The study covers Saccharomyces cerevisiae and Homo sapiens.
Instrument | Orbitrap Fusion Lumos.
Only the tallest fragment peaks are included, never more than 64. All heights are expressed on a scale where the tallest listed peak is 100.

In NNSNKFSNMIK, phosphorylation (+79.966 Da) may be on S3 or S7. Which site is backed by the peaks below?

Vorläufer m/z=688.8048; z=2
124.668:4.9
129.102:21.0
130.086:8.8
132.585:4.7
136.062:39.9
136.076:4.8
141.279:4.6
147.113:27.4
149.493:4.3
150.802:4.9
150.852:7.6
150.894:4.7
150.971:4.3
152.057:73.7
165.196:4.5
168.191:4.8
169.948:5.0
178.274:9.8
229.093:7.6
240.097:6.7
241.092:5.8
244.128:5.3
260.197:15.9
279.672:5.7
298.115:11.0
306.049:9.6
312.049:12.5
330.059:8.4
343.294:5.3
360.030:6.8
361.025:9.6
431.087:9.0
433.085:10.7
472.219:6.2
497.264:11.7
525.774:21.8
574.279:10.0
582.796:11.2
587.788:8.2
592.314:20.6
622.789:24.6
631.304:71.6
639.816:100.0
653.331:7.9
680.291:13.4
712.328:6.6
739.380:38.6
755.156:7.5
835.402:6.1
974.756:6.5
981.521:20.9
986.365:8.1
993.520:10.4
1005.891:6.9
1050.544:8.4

The site that agrees with y5 at 592.314, y6 at 739.380 and y8 at 981.521 is S3 and not S7. With the modification at S3, the peptide reads NNS(+79.97)NKFSNMIK.

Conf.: 99%
Fragment assignments:
129.102 y1-H2O
130.086 y1-NH3
147.113 y1
229.093 b2
260.197 y2
298.115 b3-H3PO4
525.774 y9-H3PO4^2
582.796 y10-H3PO4^2
592.314 y5
639.816 precursor-H3PO4^2
680.291 precursor-NH3^2
739.380 y6
981.521 y8
986.365 b8
1050.544 y9-H3PO4